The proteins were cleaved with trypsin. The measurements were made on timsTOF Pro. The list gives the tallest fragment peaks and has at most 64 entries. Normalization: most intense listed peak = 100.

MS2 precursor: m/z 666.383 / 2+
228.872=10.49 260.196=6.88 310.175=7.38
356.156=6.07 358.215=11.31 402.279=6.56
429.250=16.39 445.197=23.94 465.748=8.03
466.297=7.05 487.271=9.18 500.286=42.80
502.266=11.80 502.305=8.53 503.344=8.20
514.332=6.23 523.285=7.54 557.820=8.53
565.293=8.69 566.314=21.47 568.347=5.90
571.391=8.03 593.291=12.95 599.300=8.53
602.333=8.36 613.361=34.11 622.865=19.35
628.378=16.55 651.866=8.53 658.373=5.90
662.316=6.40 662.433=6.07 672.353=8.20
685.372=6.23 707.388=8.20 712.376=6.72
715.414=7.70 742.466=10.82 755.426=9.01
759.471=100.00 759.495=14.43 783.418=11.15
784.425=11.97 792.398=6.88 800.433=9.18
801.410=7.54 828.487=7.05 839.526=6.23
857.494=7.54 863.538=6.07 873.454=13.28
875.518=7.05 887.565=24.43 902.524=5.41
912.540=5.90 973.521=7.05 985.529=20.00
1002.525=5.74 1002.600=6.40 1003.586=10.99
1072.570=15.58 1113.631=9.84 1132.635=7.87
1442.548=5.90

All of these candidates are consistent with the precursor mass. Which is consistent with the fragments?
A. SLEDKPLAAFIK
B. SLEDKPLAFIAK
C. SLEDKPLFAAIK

(C)
Matching b and y ions: 10 for A, 9 for B and 12 for C.

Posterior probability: 0.99
Identified fragments:
  260.196 y2+
  358.215 int PLF
  402.279 y4+
  429.250 int PLFA
  445.197 b4+
  465.748 b8++
  500.286 int PLFAA
  557.820 y10-NH3++
  566.314 y10++
  622.865 y11++
  662.433 y6+
  755.426 a7+
  759.471 y7+
  783.418 b7+
  887.565 y8+
  1002.600 y9+
  1072.570 b10+
  1113.631 y10-H2O+